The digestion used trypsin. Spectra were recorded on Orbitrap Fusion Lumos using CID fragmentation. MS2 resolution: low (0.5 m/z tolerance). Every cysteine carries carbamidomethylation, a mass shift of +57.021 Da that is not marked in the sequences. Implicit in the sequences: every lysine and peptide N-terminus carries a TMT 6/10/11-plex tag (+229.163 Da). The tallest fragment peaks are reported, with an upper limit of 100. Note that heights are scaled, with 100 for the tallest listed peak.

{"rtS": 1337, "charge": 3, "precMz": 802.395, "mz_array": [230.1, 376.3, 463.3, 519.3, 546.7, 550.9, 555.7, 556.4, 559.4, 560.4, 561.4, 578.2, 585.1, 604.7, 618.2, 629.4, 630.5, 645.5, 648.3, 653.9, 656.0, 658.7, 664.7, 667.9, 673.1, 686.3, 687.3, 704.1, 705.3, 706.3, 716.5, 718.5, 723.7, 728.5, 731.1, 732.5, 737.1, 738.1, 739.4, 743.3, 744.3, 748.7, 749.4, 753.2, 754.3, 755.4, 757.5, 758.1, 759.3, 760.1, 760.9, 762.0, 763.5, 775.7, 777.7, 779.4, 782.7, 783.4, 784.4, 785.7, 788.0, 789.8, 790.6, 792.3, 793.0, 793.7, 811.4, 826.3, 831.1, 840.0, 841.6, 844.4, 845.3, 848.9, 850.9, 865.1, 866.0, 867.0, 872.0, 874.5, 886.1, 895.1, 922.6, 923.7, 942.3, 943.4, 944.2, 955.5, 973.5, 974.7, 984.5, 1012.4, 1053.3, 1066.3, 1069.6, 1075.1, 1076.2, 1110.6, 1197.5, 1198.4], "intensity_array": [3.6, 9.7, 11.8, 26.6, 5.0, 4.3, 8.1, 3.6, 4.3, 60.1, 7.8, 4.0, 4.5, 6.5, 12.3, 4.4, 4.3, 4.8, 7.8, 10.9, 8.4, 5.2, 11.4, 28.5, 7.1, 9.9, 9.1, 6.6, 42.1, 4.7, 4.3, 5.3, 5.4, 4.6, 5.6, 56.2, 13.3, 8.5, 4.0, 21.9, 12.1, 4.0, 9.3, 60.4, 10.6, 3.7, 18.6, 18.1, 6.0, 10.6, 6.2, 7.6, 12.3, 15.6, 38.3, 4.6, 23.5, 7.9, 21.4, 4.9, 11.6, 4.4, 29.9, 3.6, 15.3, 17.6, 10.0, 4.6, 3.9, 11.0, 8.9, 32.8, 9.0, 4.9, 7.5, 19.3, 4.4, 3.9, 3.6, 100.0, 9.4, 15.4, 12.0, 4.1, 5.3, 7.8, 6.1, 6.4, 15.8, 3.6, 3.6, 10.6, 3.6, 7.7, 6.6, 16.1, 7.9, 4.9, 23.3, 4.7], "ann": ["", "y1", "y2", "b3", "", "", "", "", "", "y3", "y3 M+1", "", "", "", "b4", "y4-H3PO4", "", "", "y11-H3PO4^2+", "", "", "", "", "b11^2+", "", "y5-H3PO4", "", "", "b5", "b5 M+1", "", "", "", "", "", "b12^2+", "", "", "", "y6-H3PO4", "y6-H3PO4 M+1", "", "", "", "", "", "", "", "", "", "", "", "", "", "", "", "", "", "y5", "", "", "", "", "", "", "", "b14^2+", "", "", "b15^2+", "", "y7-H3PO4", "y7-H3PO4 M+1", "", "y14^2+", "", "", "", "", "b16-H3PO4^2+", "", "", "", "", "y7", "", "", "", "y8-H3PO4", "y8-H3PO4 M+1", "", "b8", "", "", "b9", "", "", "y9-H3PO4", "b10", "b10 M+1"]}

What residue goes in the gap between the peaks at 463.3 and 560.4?
The difference is 97.1, which corresponds to proline (P), residue mass 97.1.

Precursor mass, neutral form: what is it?
A neutral mass of 2404.163 Da follows from (m/z − 1.00728) × 3.

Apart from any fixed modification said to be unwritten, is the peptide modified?
Yes, this peptide has phosphorylation on S16.

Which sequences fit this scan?
#1 SSDVSPPLGQHETGGS(+79.97)PSK: almost certain, 99%

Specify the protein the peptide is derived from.
Serine/threonine-protein kinase Nek1 (NEK1, Q96PY6), residues 649 to 667.

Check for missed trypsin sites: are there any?
Missed cleavages: none.

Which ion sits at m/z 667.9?
m/z 667.9 corresponds to b11^2+, i.e. the first 11 residues (SSDVSPPLGQH), charge 2+.